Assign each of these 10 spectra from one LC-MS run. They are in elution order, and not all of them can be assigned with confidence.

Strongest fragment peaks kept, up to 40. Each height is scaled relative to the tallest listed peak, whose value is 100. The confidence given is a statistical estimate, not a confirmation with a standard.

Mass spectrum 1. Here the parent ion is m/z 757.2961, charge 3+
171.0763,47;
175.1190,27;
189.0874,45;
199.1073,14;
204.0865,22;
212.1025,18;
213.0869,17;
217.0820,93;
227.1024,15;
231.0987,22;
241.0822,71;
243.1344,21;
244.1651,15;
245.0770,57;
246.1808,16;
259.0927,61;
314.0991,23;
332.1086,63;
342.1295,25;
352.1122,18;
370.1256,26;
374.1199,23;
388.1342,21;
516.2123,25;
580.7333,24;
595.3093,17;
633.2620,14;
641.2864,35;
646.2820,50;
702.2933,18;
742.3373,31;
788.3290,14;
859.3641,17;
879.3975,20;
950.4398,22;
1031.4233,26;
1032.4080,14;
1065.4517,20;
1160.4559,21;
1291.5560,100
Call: TDDEEEEEPEDAHTHAGDEL isolated at M+2
Conf.: fairly high
Molecular formula: C90H130N24O45; Share of listed intensity explained: 70%; Order not fixed by the main ion series: T1-D2, P9-E10, H15-L20
Identified fragments: {"y6": 641.2864, "y7": 742.3373, "y8": 879.3975, "y9": 950.4398, "y10": 1065.4517, "y12": 1291.5560, "y12²⁺": 646.2820, "b2": 217.0820, "b3": 332.1086, "y2-H2O": 243.1344, "b3-H2O": 314.0991, "a2": 189.0874, "int(EP-CO)": 199.1073, "int(EP)": 227.1024, "int(EE-CO)": 231.0987, "int(EE-H2O)": 241.0822, "int(DE)": 245.0770, "int(EE)": 259.0927, "int(PED)": 342.1295, "int(EEE-H2O)": 370.1256, "int(DEE)": 374.1199, "int(EEE)": 388.1342}

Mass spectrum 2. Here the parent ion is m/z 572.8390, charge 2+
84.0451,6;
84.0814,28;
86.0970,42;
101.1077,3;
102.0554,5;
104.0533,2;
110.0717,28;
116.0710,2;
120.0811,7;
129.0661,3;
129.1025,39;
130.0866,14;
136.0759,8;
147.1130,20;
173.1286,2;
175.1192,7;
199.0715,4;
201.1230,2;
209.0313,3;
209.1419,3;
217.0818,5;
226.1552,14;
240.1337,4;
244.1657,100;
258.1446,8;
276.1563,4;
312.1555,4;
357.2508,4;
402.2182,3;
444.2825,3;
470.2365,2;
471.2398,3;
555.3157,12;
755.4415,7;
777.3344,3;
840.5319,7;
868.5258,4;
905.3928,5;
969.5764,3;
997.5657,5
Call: ISLRPTSIEK isolated at M+1
Conf.: medium
Identified fragments: {"y1": 147.1130, "y2": 276.1563, "b2": 201.1230, "b7": 755.4415, "b8": 868.5258, "b9": 997.5657, "y1-H2O": 129.1025, "y1-NH3": 130.0866, "y2-H2O": 258.1446, "a2": 173.1286, "a8": 840.5319, "a9": 969.5764, "immonium E-H2O": 84.0451, "immonium K-NH3": 84.0814, "immonium L/I": 86.0970, "immonium K": 101.1077, "immonium E": 102.0554}

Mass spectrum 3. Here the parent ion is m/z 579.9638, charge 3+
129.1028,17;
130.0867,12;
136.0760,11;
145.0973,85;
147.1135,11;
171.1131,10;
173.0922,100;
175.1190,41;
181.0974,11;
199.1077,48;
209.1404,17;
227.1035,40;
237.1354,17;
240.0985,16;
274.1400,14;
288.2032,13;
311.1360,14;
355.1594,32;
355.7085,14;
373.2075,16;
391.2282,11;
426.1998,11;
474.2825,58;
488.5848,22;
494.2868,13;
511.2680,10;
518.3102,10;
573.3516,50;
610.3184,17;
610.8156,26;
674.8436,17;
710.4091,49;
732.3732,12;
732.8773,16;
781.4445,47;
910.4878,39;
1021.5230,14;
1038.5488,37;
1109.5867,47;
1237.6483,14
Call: TATPEQAQEAHVWIR isolated at M+1
Conf.: high
Molecular formula: C76H117N23O24; Share of listed intensity explained: 89%; Order not fixed by the main ion series: T1-A2, P4-E5
Identified fragments: {"y1": 175.1190, "y2": 288.2032, "y3": 474.2825, "y4": 573.3516, "y5": 710.4091, "y5²⁺": 355.7085, "y6": 781.4445, "y6²⁺": 391.2282, "y7": 910.4878, "y8": 1038.5488, "y9": 1109.5867, "y10": 1237.6483, "y12²⁺": 732.3732, "y12³⁺": 488.5848, "b2": 173.0922, "b3": 274.1400, "y8-NH3": 1021.5230, "y8-NH3²⁺": 511.2680, "y10-H2O²⁺": 610.3184, "y10-NH3²⁺": 610.8156, "y11-H2O²⁺": 674.8436, "a2": 145.0973, "int(TP-CO)": 171.1131, "int(TP-H2O)": 181.0974, "int(TP)": 199.1077, "int(HV-CO)": 209.1404, "int(PE)": 227.1035, "int(HV)": 237.1354, "int(PEQ)": 355.1594, "int(PEQA)": 426.1998, "y12²⁺ M+1": 732.8773}

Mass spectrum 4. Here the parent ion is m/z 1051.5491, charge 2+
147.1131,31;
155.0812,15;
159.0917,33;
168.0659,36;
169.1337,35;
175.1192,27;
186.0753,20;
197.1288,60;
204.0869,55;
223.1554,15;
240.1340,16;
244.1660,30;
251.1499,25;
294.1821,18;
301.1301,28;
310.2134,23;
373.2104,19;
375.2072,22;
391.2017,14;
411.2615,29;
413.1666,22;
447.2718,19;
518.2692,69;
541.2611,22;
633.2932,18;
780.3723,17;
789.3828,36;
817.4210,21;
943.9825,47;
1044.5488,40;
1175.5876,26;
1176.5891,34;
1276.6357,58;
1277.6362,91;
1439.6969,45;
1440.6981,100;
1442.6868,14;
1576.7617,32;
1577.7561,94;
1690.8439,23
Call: ITPVIHYTMGGIAIDNQTR isolated at M+2
Conf.: high
Molecular formula: C92H150N26O28S; Share of listed intensity explained: 60%; Order not fixed by the main ion series: I1-V4, G10-I12, A13-I14, N16-T18
Identified fragments: {"y1": 175.1192, "y4": 518.2692, "y5": 633.2932, "y7": 817.4210, "y10": 1044.5488, "y11": 1175.5876, "y12": 1276.6357, "y13": 1439.6969, "y14": 1576.7617, "b4": 411.2615, "y14-NH3²⁺": 780.3723, "b2-H2O": 197.1288, "b3-H2O": 294.1821, "int(PVI)": 310.2134, "int(PVIH)": 447.2718, "y11 M+1": 1176.5891, "y12 M+1": 1277.6362, "y13 M+1": 1440.6981, "y14 M+1": 1577.7561}

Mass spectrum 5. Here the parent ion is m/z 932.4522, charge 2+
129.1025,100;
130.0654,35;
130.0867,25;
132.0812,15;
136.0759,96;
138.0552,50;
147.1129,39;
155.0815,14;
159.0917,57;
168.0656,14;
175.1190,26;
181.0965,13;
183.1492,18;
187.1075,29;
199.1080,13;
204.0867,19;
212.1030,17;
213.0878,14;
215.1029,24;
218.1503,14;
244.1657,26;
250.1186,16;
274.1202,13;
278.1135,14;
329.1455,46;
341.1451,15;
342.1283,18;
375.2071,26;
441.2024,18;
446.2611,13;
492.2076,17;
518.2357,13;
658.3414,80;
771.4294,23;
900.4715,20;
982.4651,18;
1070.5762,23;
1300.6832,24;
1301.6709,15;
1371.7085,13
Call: DVNYATEGLELPDEVAK isolated at M+1
Conf.: high
Molecular formula: C81H127N19O31; Share of listed intensity explained: 58%; Order not fixed by the main ion series: D1-V2, A5-E7, G8-L9, P12-D13, E14-V15
Identified fragments: {"y1": 147.1129, "y2": 218.1503, "y4": 446.2611, "y6": 658.3414, "y7": 771.4294, "y8": 900.4715, "y10": 1070.5762, "y13": 1371.7085, "b2": 215.1029, "b3": 329.1455, "b4": 492.2076, "y1-H2O": 129.1025, "y1-NH3": 130.0867, "a2": 187.1075, "int(PD)": 213.0878, "int(NY-CO)": 250.1186, "int(NY)": 278.1135, "int(PDE)": 342.1283, "immonium Y": 136.0759}

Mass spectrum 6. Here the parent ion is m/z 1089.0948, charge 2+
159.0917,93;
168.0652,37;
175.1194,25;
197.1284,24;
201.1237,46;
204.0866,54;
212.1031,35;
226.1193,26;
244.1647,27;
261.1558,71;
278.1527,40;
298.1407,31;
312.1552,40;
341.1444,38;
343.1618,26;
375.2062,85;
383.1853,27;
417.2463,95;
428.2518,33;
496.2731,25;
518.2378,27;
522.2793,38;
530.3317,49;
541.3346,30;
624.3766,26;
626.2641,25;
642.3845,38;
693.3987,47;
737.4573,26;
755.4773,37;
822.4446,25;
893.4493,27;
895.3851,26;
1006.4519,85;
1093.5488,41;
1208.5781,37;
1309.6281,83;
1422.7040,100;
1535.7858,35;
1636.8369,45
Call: LKGELTILTDAQ(+0.98)AEYLGVNK
Conf.: fairly high
Molecular formula: C97H161N23O33; Share of listed intensity explained: 47%; Order not fixed by the main ion series: L1-E4, A11-A13, G17-V18, N19-K20
Identified fragments: {"y2": 261.1558, "y4": 417.2463, "y5": 530.3317, "y6": 693.3987, "y7": 822.4446, "y10": 1093.5488, "y11": 1208.5781, "y12": 1309.6281, "y13": 1422.7040, "y14": 1535.7858, "y15": 1636.8369, "b4": 428.2518, "b5": 541.3346, "b6": 642.3845, "b7": 755.4773, "b6-H2O": 624.3766, "b7-H2O": 737.4573}

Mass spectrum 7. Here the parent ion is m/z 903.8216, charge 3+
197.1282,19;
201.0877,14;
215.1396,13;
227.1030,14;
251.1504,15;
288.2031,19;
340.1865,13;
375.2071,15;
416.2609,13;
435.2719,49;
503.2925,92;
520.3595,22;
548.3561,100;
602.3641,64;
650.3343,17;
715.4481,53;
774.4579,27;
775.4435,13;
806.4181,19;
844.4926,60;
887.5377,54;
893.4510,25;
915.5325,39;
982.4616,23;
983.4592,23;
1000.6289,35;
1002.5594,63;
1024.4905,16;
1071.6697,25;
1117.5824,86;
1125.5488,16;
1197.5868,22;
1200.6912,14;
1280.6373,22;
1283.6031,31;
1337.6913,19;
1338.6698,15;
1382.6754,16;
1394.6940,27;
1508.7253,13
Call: ALLHIPEILAENGGYDSAELVSQLR isolated at M+1
Conf.: fairly high
Runners-up: ALLHIPEILAEN(+0.98)GGYDSAELVSQLR [very low]
Molecular formula: C120H194N32O39; Share of listed intensity explained: 79%; Order not fixed by the main ion series: A1-H4, P6-E7, L24-R25
Identified fragments, taking the likeliest candidate: {"y2": 288.2031, "y3": 416.2609, "y4": 503.2925, "y5": 602.3641, "y6": 715.4481, "y7": 844.4926, "y8": 915.5325, "y9": 1002.5594, "y10": 1117.5824, "y11": 1280.6373, "y12": 1337.6913, "y13": 1394.6940, "y14": 1508.7253, "b4": 435.2719, "b5": 548.3561, "b7": 774.4579, "b8": 887.5377, "b9": 1000.6289, "b10": 1071.6697, "b11": 1200.6912, "y22-NH3²⁺": 1197.5868, "a5": 520.3595, "int(AE)": 201.0877, "int(PE)": 227.1030, "int(LH)": 251.1504, "int(IPE)": 340.1865}

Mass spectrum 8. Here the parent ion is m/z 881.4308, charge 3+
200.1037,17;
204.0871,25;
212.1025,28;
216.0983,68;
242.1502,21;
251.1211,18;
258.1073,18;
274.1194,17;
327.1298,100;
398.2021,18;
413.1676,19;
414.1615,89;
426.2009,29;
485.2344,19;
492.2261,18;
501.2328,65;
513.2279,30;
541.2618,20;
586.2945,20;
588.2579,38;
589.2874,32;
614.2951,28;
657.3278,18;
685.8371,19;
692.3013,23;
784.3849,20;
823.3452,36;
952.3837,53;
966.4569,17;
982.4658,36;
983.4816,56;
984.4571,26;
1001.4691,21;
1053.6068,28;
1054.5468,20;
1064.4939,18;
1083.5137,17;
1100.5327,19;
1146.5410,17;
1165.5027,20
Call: NTTPTQMGVAVAQAALQESGVSPNDVG
Conf.: low
Identified fragments: {"y5": 501.2328, "y6": 588.2579, "b2": 216.0983, "b10": 1001.4691, "b11": 1100.5327, "b10-NH3": 984.4571, "b11-NH3": 1083.5137, "int(AVA)": 242.1502, "int(PND)": 327.1298, "int(VSPN)": 398.2021, "int(SPND)": 414.1615, "int(PTQMGV)": 614.2951}

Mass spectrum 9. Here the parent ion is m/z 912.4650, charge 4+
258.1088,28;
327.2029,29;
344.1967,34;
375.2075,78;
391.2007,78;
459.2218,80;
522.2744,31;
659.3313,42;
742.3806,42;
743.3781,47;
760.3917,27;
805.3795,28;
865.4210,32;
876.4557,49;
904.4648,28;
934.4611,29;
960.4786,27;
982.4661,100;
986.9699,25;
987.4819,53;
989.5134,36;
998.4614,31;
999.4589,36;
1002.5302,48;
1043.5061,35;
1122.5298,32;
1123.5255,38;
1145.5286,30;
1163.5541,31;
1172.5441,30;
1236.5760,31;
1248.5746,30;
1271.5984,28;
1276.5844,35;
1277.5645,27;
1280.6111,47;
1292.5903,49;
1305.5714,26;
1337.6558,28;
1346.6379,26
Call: VLPFVDSLTLSEQELM(+15.99)ILSHVGGGPYADHFPMK isolated at M+3
Conf.: medium
Identified fragments: {"y3": 375.2075, "y4": 522.2744, "y5": 659.3313, "y12": 1276.5844, "y13³⁺": 459.2218, "y18²⁺": 986.9699, "y19²⁺": 1043.5061, "y22²⁺": 1236.5760, "y10-NH3": 1145.5286, "y17-H2O²⁺": 904.4648, "y21-NH3²⁺": 1163.5541, "y23-NH3²⁺": 1271.5984, "int(PFV)": 344.1967}

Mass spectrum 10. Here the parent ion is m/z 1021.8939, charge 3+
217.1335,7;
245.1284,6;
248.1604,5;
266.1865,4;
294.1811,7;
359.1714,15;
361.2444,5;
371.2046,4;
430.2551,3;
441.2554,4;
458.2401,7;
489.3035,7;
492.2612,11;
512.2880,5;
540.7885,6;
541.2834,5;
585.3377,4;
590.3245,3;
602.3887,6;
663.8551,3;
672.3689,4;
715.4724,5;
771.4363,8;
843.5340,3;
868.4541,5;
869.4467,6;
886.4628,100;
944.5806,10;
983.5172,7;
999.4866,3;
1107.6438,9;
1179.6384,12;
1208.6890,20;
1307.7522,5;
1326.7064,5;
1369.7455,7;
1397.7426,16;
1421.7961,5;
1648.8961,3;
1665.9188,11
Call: RVDTLSVDPPVFAPFNVTYTQLLQLTK isolated at M+1
Conf.: high
Molecular formula: C142H224N34O41; Share of listed intensity explained: 93%; Order not fixed by the main ion series: R1-D3, T4-L5, P14-F15, T26-K27
Identified fragments: {"y2": 248.1604, "y3": 361.2444, "y4": 489.3035, "y5": 602.3887, "y6": 715.4724, "y7": 843.5340, "y8": 944.5806, "y9": 1107.6438, "y10": 1208.6890, "y11": 1307.7522, "y12": 1421.7961, "y14": 1665.9188, "b3": 371.2046, "b5": 585.3377, "b6": 672.3689, "b7": 771.4363, "b8": 886.4628, "b9": 983.5172, "b9²⁺": 492.2612, "b10²⁺": 540.7885, "b11": 1179.6384, "b11²⁺": 590.3245, "b12": 1326.7064, "b12²⁺": 663.8551, "b13": 1397.7426, "y14-NH3": 1648.8961, "b8-H2O": 868.4541, "a13": 1369.7455, "int(PF-CO)": 217.1335, "int(PF)": 245.1284, "int(PPV)": 294.1811, "int(PFN)": 359.1714, "int(PFNV)": 458.2401, "int(PPVFA)": 512.2880}

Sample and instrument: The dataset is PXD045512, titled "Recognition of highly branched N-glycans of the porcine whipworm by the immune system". In terms of species, the sample is from Trichuris suis. The peptides result from digestion with trypsin. The mass spectrometer was Q Exactive.